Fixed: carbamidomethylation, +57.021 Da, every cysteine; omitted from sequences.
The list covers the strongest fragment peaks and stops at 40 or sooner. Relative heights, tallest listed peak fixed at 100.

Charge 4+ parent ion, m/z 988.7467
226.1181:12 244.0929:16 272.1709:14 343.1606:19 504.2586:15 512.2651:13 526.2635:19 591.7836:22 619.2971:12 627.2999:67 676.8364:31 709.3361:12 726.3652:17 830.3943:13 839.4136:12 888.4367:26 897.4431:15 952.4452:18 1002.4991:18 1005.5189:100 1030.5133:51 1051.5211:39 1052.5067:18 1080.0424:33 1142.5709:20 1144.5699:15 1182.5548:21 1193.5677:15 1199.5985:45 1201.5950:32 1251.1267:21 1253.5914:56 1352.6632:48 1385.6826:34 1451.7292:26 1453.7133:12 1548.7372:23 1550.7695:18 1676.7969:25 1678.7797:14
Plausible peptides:
- GSVVESQHQVMAVVVNEVGNLVQYWGHPQYLTMPR, 0.99
Formula: C176H271N49O51S2
Calculated mass: 3950.9560 Da
Mass error: +0.4 ppm
Share of listed intensity explained: 86%
Backbone bonds with an ion: 19 of 34
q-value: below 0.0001
Source protein: Asparaginase (Bd2485, Q6MKB9)
Residues: 42-76
Organism: Bdellovibrio bacteriovorus
Precursor neutral mass: 3950.958 Da
Labelled peaks: 272.1709 y2+, 504.2586 y4+, 1005.5189 y8+, 1142.5709 y9+, 1199.5985 y10+, 1385.6826 y11+, 1548.7372 y12+, 1676.7969 y13+, 888.4367 y14++, 1030.5133 y17++, 1080.0424 y18++, 1144.5699 y19++, 1201.5950 y20++, 1251.1267 y21++, 952.4452 b9+, 1051.5211 b10+, 526.2635 b10++, 1182.5548 b11+, 591.7836 b11++, 1253.5914 b12+, 627.2999 b12++, 1352.6632 b13+, 676.8364 b13++, 1451.7292 b14+, 726.3652 b14++, 897.4431 b17++, 830.3943 y13-NH3++, 226.1181 b3-H2O+, 244.0929 internal-NE, 343.1606 internal-VNE

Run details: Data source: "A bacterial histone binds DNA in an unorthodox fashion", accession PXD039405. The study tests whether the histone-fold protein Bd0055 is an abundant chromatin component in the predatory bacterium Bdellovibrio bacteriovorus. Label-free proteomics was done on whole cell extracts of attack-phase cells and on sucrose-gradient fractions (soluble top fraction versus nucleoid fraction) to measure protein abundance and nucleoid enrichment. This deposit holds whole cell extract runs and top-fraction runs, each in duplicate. Conditions of this sample: organism: Bdellovibrio bacteriovorus; material: cells; extract: whole cell extract; method: Q Exactive, HCD, 120 min gradient. Digestion was done with trypsin. The fragments were produced by HCD.